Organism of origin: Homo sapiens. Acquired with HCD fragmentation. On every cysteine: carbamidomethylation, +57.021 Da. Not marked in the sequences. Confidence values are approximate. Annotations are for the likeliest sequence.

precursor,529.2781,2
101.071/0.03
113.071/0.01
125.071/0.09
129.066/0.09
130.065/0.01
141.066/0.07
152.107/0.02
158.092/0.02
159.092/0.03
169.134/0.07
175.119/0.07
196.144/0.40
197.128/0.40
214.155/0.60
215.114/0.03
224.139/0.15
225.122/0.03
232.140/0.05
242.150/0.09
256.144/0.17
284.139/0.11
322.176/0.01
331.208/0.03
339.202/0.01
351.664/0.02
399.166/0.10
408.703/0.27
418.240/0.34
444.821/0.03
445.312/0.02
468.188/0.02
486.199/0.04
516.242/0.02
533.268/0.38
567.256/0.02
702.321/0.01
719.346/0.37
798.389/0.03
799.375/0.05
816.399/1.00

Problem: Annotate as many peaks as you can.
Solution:
175.119	y1
232.140	y2
331.208	y3
418.240	y4
533.268	y5
719.346	y6
816.399	y7
408.703	y7²⁺
242.150	b2
339.202	b3
158.092	y1-NH3
215.114	y2-NH3
516.242	y5-NH3
702.321	y6-NH3
351.664	y6-NH3²⁺
798.389	y7-H2O
799.375	y7-NH3
224.139	b2-H2O
225.122	b2-NH3
322.176	b3-NH3
101.071	a1
214.155	a2
256.144	PW-CO internal
284.139	PW internal
399.166	PWD internal
486.199	PWDS internal
159.092	immonium W

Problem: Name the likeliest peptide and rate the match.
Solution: QLPWDSVGR
Match confidence: 90%

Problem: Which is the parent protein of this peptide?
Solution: Hydroxymethylglutaryl-CoA synthase, mitochondrial (HMGCS2, P54868), residues 118 to 126.